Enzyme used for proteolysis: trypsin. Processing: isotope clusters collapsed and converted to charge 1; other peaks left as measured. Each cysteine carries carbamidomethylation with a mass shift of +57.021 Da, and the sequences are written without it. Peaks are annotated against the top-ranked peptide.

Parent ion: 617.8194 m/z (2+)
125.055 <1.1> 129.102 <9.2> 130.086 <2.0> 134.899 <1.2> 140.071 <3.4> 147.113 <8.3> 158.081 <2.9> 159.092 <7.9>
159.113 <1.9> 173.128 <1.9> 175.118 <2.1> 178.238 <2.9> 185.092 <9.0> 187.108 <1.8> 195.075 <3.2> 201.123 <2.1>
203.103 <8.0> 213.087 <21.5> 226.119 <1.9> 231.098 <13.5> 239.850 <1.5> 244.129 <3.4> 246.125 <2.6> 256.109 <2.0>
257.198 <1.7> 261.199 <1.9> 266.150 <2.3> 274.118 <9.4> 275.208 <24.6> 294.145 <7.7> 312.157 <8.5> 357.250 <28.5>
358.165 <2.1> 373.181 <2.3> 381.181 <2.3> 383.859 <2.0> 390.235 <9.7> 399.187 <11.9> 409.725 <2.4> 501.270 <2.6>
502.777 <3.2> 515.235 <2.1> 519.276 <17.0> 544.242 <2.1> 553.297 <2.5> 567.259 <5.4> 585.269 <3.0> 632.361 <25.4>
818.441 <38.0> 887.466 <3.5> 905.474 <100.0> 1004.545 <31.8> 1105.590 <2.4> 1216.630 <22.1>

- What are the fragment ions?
  129.102: y1-H2O, 130.086: y1-NH3, 147.113: y1, 159.092: immonium W, 159.113: internal VS-CO, 173.128: internal TV-CO, 187.108: internal VS, 201.123: internal TV, 203.103: a2, 213.087: b2-H2O, 231.098: b2, 244.129: internal DK, 246.125: internal SW-CO, 256.109: internal SW-H2O, 257.198: y2-H2O, 274.118: internal SW, 275.208: y2, 312.157: b3-H2O, 390.235: y3, 399.187: b4-H2O, 409.725: y6^2, 501.270: y4-H2O, 502.777: y8^2, 519.276: y4, 544.242: internal WIED, 553.297: y9^2, 585.269: b5-H2O, 632.361: y5, 818.441: y6, 887.466: y7-H2O, 905.474: y7, 1004.545: y8, 1105.590: y9

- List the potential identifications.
  - ETVSWIEDKK (0.99)

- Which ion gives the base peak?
  The m/z 905.474 peak is y7, meaning the last 7 residues (SWIEDKK), charge 1+.

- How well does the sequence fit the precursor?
  Theoretical m/z = 617.8193, thus error = +0.1 ppm.